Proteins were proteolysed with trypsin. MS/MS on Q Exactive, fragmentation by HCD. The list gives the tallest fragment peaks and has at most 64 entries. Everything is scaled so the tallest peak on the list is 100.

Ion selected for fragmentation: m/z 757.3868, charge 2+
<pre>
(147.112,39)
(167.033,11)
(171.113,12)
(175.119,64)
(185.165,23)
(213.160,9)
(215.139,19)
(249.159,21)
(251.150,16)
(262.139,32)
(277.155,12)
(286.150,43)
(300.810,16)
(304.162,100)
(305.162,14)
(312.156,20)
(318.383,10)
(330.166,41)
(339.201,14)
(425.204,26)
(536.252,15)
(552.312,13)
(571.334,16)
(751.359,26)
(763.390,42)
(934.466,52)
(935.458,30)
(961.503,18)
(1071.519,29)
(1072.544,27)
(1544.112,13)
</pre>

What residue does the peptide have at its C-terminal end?
Lysine, i.e. K.

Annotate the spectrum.
m/z 147.11: y1
m/z 262.14: y2
m/z 425.20: y3
m/z 763.39: y6
m/z 934.47: y8
m/z 1071.52: y9
m/z 215.14: b2
m/z 330.17: b3
m/z 751.36: b7
m/z 961.50: b9
m/z 312.16: b3-H2O
m/z 1072.54: b10-NH3
m/z 251.15: int IH
m/z 339.20: int PLQ

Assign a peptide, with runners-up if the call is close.
1) LTDIHGNPLQYDK (secure)

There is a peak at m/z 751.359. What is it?
The ion b7 accounts for m/z 751.359: the first 7 residues (LTDIHGN), charge 1+.

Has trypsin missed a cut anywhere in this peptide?
None were missed.

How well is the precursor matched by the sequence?
By calculation the m/z is 757.3859, which means an error of +1.2 ppm.